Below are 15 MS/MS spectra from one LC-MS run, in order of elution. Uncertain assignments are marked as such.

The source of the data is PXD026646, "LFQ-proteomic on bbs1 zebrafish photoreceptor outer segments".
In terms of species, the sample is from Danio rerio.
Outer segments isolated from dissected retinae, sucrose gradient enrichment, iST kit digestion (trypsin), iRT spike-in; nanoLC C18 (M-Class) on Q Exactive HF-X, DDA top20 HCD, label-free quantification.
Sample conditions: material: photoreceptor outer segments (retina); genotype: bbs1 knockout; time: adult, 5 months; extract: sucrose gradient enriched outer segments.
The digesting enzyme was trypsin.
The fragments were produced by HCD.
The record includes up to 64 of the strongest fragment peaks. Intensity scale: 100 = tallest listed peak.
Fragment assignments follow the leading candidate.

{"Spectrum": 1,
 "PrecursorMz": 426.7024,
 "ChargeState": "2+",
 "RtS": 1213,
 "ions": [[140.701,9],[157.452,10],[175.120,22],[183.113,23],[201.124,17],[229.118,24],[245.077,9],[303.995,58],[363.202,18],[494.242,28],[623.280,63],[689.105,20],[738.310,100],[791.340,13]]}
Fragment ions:
| m/z | ion |
|---|---|
| 175.120 | y1 |
| 363.202 | y3 |
| 494.242 | y4 |
| 623.280 | y5 |
| 738.310 | y6 |
| 229.118 | b2 |
| 201.124 | a2 |
| 245.077 | int(DE) |
Putative peptide: IDEMSTR as its M+1 isotope, secure
Elemental formula: C33H58N10O14S | Order not fixed by the main ion series: S5-T6

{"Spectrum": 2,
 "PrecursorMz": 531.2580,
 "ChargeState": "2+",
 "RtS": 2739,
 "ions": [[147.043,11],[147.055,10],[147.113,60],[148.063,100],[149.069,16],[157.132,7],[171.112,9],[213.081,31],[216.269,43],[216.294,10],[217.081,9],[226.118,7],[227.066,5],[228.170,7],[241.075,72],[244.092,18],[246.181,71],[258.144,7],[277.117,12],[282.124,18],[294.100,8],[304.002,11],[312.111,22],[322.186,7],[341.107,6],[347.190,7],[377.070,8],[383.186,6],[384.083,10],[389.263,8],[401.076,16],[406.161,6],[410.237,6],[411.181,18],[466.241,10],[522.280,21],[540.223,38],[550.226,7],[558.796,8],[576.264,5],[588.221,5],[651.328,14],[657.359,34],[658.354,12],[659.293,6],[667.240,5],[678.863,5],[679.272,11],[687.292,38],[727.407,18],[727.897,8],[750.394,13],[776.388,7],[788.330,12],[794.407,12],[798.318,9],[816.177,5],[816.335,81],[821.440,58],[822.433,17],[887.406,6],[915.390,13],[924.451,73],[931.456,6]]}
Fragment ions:
| m/z | ion |
|---|---|
| 147.113 | y1 |
| 246.181 | y2 |
| 651.328 | y5 |
| 821.440 | y7 |
| 924.451 | y8 |
| 241.075 | b2 |
| 312.111 | b3 |
| 411.181 | b4 |
| 540.223 | b5 |
| 687.292 | b6 |
| 816.335 | b7 |
| 228.170 | y2-H2O |
| 294.100 | b3-H2O |
| 798.318 | b7-H2O |
| 213.081 | a2 |
| 383.186 | a4 |
| 659.293 | a6 |
| 171.112 | int(AV) |
| 277.117 | int(EF) |
| 406.161 | int(EFE) |
Putative peptide: HCAVEFEVK, secure
Elemental formula: C47H72N12O14S | Source protein: S-arrestin (saga, Q6NUV2) | Protein positions: 140-148 | Protein's organism: Danio rerio | Order not fixed by the main ion series: none

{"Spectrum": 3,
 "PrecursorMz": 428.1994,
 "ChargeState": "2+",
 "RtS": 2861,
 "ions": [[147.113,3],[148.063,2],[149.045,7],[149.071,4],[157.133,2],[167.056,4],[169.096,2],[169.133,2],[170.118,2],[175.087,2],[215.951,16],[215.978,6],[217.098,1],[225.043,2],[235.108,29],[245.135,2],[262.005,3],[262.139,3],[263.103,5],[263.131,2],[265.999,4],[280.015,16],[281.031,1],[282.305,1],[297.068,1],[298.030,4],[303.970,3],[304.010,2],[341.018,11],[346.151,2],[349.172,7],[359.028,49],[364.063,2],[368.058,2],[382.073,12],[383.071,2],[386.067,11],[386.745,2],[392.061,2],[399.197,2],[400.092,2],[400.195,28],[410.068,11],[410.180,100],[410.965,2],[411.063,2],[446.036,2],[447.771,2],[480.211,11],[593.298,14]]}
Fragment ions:
| m/z | ion |
|---|---|
| 147.113 | y1 |
| 262.139 | y2 |
| 349.172 | y3 |
| 480.211 | y4 |
| 593.298 | y5 |
| 263.103 | b2 |
| 235.108 | a2 |
Putative peptide: DFLMSDK, favoured

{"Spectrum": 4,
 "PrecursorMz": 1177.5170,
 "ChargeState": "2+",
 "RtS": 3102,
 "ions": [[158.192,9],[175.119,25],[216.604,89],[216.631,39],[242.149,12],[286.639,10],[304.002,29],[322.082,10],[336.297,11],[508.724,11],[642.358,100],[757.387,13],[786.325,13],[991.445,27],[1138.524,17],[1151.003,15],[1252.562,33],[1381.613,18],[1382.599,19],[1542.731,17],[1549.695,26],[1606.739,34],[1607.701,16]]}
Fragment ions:
| m/z | ion |
|---|---|
| 175.119 | y1 |
| 642.358 | y5 |
| 757.387 | y6 |
| 991.445 | y8 |
| 1138.524 | y9 |
| 1252.562 | y10 |
| 1381.613 | y11 |
| 1549.695 | y13 |
| 1606.739 | y14 |
| 242.149 | b3 |
| 786.325 | b9-H2O |
Putative peptide: AAVESDSSGPAENFSM[+15.9949]DPQLER as its M+1 isotope, probable
Elemental formula: C96H149N27O40S | Source protein: Dynamin-2 isoform X1 (dnm3b, A0AC58H7K5) | Protein positions: 629-650 | Protein's organism: Danio rerio | Order not fixed by the main ion series: A1-V3, E4-S8, P10-A11, S15-M16, P18-E21

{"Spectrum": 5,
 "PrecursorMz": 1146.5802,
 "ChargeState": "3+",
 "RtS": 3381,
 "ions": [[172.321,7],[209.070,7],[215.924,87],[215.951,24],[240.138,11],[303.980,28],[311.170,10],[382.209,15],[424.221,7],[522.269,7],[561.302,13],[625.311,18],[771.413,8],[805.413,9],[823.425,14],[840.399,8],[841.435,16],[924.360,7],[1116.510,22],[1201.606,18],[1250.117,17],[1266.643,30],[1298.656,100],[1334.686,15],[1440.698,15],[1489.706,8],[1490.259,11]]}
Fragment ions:
| m/z | ion |
|---|---|
| 625.311 | y5 |
| 1116.510 | y10 |
| 1440.698 | y13 |
| 840.399 | y16^2 |
| 1201.606 | y24^2 |
| 1250.117 | y25^2 |
| 1298.656 | y26^2 |
| 841.435 | b10 |
| 1266.643 | y26-CH4SO^2 |
| 823.425 | b10-H2O |
| 311.170 | int(APAA) |
| 382.209 | int(QVPG) |
| 561.302 | int(PPPPAT) |
Putative peptide: ITSSAPAAAAPPPPATPTSAPAAPQVPGSSYPPHM[+15.9949]K as its M+1 isotope, uncertain

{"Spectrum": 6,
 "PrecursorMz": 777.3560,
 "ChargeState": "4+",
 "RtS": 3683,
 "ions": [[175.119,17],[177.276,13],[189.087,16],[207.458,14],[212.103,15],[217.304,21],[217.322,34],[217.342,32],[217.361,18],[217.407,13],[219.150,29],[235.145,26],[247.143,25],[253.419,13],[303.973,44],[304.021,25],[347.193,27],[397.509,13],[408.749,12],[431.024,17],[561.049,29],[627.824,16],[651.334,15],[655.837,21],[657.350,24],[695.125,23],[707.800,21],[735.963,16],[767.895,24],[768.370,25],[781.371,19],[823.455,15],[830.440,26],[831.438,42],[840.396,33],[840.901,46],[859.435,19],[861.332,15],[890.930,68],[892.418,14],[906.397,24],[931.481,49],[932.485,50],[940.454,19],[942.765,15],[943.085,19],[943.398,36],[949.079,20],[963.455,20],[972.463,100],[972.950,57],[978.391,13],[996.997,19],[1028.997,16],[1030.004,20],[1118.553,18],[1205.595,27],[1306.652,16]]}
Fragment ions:
| m/z | ion |
|---|---|
| 175.119 | y1 |
| 823.455 | y8 |
| 840.396 | y15^2 |
| 890.930 | y16^2 |
| 972.463 | y17^2 |
| 1028.997 | y18^2 |
| 189.087 | b2 |
| 978.391 | b10 |
| 781.371 | y14-NH3^2 |
| 940.454 | y17-CH4SO^2 |
| 963.455 | y17-H2O^2 |
| 996.997 | y18-CH4SO^2 |
| 840.901 | y15^2 M+1 |
Putative peptide: STSQDEMGAAAIYTTQM[+15.9949]DDHLGGVAVQHR as its M+1 isotope, probable
Elemental formula: C127H201N39O48S2 | Source protein: Villin-1 (vil1, F1QVU3) | Protein positions: 70-98 | Protein's organism: Danio rerio | Order not fixed by the main ion series: S1-T2, S3-A10, T15-L21, G22-H28

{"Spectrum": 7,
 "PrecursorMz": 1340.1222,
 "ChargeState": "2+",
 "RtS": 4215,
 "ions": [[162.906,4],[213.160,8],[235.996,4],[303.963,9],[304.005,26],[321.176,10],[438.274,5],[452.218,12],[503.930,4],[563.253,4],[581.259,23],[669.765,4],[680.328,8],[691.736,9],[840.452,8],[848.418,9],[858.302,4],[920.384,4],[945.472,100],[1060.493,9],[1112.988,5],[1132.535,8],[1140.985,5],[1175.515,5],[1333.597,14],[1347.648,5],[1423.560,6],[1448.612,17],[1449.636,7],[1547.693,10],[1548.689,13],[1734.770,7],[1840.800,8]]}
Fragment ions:
| m/z | ion |
|---|---|
| 321.176 | y3 |
| 452.218 | y4 |
| 581.259 | y5 |
| 680.328 | y6 |
| 848.418 | y8 |
| 945.472 | y9 |
| 1060.493 | y10 |
| 1175.515 | y11 |
| 1333.597 | y13 |
| 1448.612 | y14 |
| 1547.693 | y15 |
| 920.384 | y17^2 |
| 1140.985 | y22^2 |
| 213.160 | b2 |
| 840.452 | b9 |
| 1132.535 | b11 |
| 1734.770 | b17 |
| 563.253 | y5-H2O |
| 438.274 | b5-H2O |
| 1548.689 | y15 M+1 |
Putative peptide: VLVSGPATDYEVN[+0.9840]GTDDPPAVEMSSK, secure
Elemental formula: C114H179N27O45S | Source protein: Aquaporin 1a (aqp1a.1, Q6NZ72) | Protein positions: 235-260 | Protein's organism: Danio rerio | Order not fixed by the main ion series: V1-L2, V3-S4, G5-D9, Y10-E11, G14-T15, P19-A20, S24-K26

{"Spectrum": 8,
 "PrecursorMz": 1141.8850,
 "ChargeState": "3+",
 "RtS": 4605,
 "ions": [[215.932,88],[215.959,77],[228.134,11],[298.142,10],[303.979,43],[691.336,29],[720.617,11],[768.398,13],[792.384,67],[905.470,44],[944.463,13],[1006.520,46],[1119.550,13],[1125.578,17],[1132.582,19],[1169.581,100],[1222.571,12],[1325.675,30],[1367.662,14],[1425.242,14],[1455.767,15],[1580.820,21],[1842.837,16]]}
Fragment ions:
| m/z | ion |
|---|---|
| 691.336 | y6 |
| 792.384 | y7 |
| 905.470 | y8 |
| 1006.520 | y9 |
| 1169.581 | y10 |
| 1325.675 | y12 |
| 1842.837 | y17 |
| 1125.578 | b11 |
| 1580.820 | b15 |
| 228.134 | int(LN) |
Putative peptide: AALNTGM[+15.9949]SHLILENVGESDEGVYTITSNQNTK as its M+1 isotope, probable
Elemental formula: C143H232N40O55S | Source protein: Si:dkeyp-77h1.4 (si:dkeyp-77h1.4, A0ACD6B6G4) | Protein positions: 72-103 | Protein's organism: Danio rerio | Order not fixed by the main ion series: A1-I11, L12-V15, G16-E20, G21-V22, S27-K32

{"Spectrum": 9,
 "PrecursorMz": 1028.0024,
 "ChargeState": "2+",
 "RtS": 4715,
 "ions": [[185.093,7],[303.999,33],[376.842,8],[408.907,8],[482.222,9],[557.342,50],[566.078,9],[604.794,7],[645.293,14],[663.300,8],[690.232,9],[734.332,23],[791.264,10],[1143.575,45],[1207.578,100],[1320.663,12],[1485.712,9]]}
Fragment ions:
| m/z | ion |
|---|---|
| 557.342 | y5 |
| 1207.578 | y11 |
| 1320.663 | y12 |
| 663.300 | b5 |
| 734.332 | b6 |
| 1143.575 | y11-CH4SO |
| 482.222 | b4-H2O |
| 645.293 | b5-H2O |
| 185.093 | int(PS) |
Putative peptide: EIEQYAIPFM[+15.9949]GSDPSVVR as its M+1 isotope, uncertain

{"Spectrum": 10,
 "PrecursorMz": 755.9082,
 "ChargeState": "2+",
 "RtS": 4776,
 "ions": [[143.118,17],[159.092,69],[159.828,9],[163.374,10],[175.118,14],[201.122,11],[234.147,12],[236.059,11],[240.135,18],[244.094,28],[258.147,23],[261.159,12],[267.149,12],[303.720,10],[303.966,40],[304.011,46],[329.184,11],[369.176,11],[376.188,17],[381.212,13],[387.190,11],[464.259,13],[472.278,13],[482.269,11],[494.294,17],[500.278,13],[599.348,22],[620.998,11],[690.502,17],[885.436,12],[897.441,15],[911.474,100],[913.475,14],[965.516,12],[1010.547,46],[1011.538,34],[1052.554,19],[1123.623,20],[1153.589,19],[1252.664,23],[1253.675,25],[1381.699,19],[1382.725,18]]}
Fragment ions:
| m/z | ion |
|---|---|
| 175.118 | y1 |
| 911.474 | y8 |
| 1010.547 | y9 |
| 1123.623 | y10 |
| 1252.664 | y11 |
| 1381.699 | y12 |
| 258.147 | b2 |
| 387.190 | b3 |
| 500.278 | b4 |
| 599.348 | b5 |
| 464.259 | b9^2 |
| 240.135 | b2-H2O |
| 369.176 | b3-H2O |
| 482.269 | b4-H2O |
| 472.278 | a4 |
| 329.184 | int(GVAT) |
| 1253.675 | y11 M+1 |
Putative peptide: KEEIVGVATFFNR as its M+1 isotope, secure
Elemental formula: C69H108N18O20 | Source protein: Phosphodiesterase (pde6c, Q6P4P8) | Protein positions: 392-404 | Protein's organism: Danio rerio | Order not fixed by the main ion series: G6-T9, F10-N12

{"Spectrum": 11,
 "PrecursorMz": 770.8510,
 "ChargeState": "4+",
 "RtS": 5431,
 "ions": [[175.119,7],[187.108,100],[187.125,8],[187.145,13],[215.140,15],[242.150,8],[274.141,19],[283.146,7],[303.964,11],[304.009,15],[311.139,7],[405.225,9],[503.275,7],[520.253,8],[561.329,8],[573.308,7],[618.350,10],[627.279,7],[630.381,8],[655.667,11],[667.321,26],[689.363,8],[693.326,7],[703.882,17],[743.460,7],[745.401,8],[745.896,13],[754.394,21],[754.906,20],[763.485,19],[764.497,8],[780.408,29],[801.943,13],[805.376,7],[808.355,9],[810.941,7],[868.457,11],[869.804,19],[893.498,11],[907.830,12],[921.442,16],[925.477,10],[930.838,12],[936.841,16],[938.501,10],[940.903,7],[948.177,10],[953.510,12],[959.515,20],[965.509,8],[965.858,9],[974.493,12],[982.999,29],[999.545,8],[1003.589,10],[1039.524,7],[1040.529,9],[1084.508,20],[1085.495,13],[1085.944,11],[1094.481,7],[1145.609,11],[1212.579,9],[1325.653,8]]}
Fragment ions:
| m/z | ion |
|---|---|
| 175.119 | y1 |
| 405.225 | y3 |
| 520.253 | y4 |
| 667.321 | y5 |
| 780.408 | y6 |
| 893.498 | y7 |
| 283.146 | b3-H2O |
| 921.442 | b9-H2O |
| 940.903 | b17-NH3^2 |
Putative peptide: QTAVDISSHHELSSM[+15.9949]EEC[+57.0215]EIIFDMVR as its M+1 isotope, uncertain

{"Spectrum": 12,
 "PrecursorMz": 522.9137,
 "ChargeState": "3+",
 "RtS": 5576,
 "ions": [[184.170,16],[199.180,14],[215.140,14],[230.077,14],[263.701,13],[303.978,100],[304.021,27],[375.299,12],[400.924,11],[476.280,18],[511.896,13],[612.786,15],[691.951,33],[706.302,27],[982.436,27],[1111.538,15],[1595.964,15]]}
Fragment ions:
| m/z | ion |
|---|---|
| 706.302 | y5 |
| 982.436 | y7 |
| 612.786 | y9^2 |
| 230.077 | b2 |
Putative peptide: NDLLEYIN[+0.9840]C[+57.0215]HFK, probable
Elemental formula: C70H103N17O22S | Source protein: Mitochondrial-processing peptidase subunit beta (uqcrc1, Q6PBH6) | Protein positions: 208-219 | Protein's organism: Danio rerio | Order not fixed by the main ion series: N1-D2, L4-E5, Y6-I7, N8-K12

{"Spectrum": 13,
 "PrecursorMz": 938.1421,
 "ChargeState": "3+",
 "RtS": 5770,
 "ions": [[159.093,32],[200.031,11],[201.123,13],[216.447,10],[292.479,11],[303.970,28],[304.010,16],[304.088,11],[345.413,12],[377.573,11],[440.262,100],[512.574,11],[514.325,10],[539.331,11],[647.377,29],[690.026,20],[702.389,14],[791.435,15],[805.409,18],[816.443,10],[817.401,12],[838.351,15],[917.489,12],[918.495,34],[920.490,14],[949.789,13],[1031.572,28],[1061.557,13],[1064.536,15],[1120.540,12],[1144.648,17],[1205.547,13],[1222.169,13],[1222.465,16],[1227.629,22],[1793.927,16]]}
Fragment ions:
| m/z | ion |
|---|---|
| 440.262 | y4 |
| 539.331 | y5 |
| 702.389 | y6 |
| 917.489 | y8 |
| 647.377 | b6 |
| 1227.629 | b12 |
| 918.495 | y8 M+1 |
Putative peptide: EPPPLLPPAGEEEQVYFQSYVPPAR as its M+2 isotope, probable
Elemental formula: C131H192N30O39 | Source protein: Uncharacterized protein (LOC108180196, A0AC58I3Y3) | Protein positions: 6-30 | Protein's organism: Danio rerio | Order not fixed by the main ion series: E1-L6, P7-E12, E13-F17, Q18-S19, P22-R25

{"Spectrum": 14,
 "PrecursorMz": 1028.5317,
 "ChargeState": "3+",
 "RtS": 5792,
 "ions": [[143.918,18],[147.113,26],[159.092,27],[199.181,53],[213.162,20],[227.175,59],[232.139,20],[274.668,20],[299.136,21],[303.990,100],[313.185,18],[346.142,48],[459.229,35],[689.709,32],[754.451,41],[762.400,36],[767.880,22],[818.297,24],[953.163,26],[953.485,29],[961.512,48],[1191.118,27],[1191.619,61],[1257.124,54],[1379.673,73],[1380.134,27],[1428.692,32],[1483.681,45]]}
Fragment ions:
| m/z | ion |
|---|---|
| 147.113 | y1 |
| 754.451 | y7 |
| 762.400 | y13^2 |
| 961.512 | y17^2 |
| 1191.118 | y22^2 |
| 1428.692 | y27^2 |
| 227.175 | b2 |
| 199.181 | a2 |
| 1191.619 | y22^2 M+1 |
Putative peptide: LIVGGMMGSSEVGVELPFQLM[+15.9949]HPKPDAVK as its M+1 isotope, uncertain

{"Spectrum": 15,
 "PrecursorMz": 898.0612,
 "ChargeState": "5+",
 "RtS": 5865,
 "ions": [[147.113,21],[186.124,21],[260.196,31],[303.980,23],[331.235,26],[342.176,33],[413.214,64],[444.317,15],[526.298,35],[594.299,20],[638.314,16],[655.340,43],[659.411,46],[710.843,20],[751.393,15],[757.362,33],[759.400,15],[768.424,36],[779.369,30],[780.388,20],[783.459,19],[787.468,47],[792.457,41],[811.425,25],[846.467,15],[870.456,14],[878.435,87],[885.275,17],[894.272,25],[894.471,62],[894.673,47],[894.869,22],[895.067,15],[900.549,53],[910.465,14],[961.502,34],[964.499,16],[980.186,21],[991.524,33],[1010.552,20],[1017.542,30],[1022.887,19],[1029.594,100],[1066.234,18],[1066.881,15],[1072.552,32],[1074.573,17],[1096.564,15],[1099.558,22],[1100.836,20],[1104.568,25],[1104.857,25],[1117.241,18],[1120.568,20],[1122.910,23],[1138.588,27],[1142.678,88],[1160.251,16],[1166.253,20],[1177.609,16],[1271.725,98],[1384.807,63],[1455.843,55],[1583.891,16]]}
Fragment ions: none made
Putative peptide: unassigned